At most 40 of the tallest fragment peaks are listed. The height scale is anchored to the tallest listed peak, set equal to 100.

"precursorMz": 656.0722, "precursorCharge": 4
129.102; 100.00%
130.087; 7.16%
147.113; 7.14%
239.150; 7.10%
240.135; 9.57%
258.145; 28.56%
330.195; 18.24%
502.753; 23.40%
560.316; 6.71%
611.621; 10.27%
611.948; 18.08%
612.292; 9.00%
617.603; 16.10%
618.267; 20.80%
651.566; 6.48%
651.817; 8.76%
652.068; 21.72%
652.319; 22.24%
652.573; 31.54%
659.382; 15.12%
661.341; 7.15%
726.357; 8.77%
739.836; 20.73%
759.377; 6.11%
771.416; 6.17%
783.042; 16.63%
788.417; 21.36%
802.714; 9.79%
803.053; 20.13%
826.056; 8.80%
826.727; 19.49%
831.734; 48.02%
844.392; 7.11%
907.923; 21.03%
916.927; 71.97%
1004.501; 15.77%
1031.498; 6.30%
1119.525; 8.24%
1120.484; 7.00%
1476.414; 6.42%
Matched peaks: 147.113 = y1, 560.316 = y4, 659.382 = y5, 330.195 = y5^2+, 788.417 = y6, 1004.501 = y8, 502.753 = y8^2+, 1119.525 = y9, 739.836 = y12^2+, 916.927 = y15^2+, 611.621 = y15^3+, 802.714 = y20^3+, 831.734 = y21^3+, 661.341 = b6, 611.948 = b16^3+, 1031.498 = b18^2+, 783.042 = b20^3+, 129.102 = y1-H2O, 130.087 = y1-NH3, 258.145 = y2-NH3, 907.923 = y15-H2O^2+, 771.416 = b7-H2O, 844.392 = b15-NH3^2+, 651.566 = precursor-H2O^4+, 651.817 = precursor-NH3^4+, 652.068 = precursor-NH3^4+ M+1, 652.319 = precursor-NH3^4+ M+2, 652.573 = precursor-NH3^4+ M+3, 803.053 = y20^3+ M+1
Putative IDs:
#1 KSMVNTKPEKTEEDSEEVREQK (confidence 0.99)
Error: -2.0 ppm
Backbone bonds with an ion: 12 of 21
Source protein: Hsp90 co-chaperone Cdc37 (CDC37, Q16543)
Residues: 126-147
Measured neutral mass: 2620.260 Da
Order not shown by the fragments: M3-T6, P8-K10, T11-E13, S15-E16, R19-E20

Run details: This one is from Homo sapiens. Ion dissociation was performed by HCD.